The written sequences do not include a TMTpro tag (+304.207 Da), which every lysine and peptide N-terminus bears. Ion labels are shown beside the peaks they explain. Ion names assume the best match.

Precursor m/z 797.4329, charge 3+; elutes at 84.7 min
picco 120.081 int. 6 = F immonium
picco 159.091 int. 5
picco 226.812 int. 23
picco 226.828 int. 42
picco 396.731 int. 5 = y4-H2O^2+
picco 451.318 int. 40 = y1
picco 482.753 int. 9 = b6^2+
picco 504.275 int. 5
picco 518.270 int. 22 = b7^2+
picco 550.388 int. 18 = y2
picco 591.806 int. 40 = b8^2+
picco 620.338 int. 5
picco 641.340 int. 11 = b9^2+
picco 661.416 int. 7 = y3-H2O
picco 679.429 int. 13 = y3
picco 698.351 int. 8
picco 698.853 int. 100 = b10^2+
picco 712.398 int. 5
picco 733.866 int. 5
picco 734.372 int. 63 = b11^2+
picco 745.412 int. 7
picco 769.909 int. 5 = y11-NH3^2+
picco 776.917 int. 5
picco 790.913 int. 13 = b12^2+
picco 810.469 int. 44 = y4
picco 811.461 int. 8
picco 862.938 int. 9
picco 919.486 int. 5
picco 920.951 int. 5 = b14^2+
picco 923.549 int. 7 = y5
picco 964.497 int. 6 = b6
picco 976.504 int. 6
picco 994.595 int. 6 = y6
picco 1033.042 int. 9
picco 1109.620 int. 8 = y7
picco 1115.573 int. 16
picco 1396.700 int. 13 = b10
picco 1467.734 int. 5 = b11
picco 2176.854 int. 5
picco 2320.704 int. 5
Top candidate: RGTSEEAFVDAIMEVK (confidence 99%)
PTMs: only the fixed ones
Theoretical neutral mass: 2389.2808 Da
Precursor mass error: -1.7 ppm
Explained intensity: 72%
Precursor neutral mass: 2389.277 Da

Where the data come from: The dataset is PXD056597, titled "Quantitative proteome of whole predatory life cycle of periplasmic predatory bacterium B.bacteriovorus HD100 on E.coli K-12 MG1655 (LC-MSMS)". Organism: Bdellovibrio bacteriovorus HD100. Sample conditions: strain: HD100 and K-12 MG1655; material: cell pellet; genotype: wild type; medium: Ca/HEPES buffer. For digestion, trypsin was used. Data were collected on Orbitrap Fusion Lumos.